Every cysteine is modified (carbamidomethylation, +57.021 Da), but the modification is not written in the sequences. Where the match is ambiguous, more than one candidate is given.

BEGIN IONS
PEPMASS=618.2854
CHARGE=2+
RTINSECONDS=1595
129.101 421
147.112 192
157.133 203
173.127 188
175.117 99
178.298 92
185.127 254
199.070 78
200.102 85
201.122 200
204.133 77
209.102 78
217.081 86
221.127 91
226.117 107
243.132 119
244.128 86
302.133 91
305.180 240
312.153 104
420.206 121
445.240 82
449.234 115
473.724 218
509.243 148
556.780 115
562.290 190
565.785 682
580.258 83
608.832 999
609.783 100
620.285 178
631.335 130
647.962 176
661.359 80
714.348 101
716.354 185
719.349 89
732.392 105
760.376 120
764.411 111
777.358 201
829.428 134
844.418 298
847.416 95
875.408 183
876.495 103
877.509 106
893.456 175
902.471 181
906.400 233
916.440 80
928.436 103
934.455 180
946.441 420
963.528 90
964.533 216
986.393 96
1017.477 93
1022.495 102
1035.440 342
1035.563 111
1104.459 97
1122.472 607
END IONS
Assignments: -
Best hit: no peptide assigned

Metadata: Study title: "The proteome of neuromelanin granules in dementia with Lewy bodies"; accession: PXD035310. Taxon: Homo sapiens. For digestion, trypsin was used. How were the spectra acquired? On Orbitrap Fusion Lumos, using HCD.